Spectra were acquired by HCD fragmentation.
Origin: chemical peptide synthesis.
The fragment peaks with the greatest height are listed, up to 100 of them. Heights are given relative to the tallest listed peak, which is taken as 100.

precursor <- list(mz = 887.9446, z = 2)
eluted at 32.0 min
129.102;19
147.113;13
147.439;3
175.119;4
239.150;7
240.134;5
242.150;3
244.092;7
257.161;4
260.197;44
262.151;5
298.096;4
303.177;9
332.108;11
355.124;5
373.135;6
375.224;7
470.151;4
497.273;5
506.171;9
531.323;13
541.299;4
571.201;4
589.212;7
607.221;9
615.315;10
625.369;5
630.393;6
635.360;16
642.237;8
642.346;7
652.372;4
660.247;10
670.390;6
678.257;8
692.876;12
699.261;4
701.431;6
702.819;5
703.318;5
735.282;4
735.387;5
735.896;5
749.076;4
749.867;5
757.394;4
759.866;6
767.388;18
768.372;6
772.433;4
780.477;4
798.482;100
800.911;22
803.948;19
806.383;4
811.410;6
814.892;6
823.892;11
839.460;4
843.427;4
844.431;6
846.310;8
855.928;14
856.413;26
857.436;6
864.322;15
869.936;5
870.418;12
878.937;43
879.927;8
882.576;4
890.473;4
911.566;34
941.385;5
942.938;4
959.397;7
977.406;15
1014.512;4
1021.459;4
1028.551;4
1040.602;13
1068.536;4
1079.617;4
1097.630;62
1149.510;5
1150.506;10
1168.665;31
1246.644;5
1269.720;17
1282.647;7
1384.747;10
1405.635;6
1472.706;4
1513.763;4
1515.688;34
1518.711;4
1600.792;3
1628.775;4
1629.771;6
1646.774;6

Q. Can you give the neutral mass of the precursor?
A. It comes to 1773.875 Da, via (m/z − 1.00728) × 2.

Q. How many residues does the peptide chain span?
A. It contains 17 residues.

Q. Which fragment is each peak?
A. 147.11 (y1); 260.20 (y2); 375.22 (y3); 531.32 (y4); 630.39 (y5); 701.43 (y6); 798.48 (y7); 911.57 (y8); 1040.60 (y9); 1097.63 (y10); 1168.67 (y11); 1269.72 (y12); 635.36 (y12(2+)); 1384.75 (y13); 692.88 (y13(2+)); 757.39 (y14(2+)); 800.91 (y15(2+)); 844.43 (y16(2+)); 506.17 (b5); 607.22 (b6); 678.26 (b7); 735.28 (b8); 864.32 (b9); 977.41 (b10); 1515.69 (b15); 1628.78 (b16); 814.89 (b16(2+)); 129.10 (y1-18); 780.48 (y7-18); 1079.62 (y10-18); 244.09 (b3-18); 373.14 (b4-18); 589.21 (b6-18); 660.25 (b7-18); 846.31 (b9-18); 959.40 (b10-18); 806.38 (b16-17(2+)); 878.94 (precursor-18(2+)); 332.11 (internal-SED); 1629.77 (b16 13C)

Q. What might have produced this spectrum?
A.
* SSSEDTAGELPAVRDLK [confident, 99%]

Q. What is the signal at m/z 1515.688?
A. m/z 1515.688 is identified as b15, representing the first 15 residues (SSSEDTAGELPAVRD), charge 1+.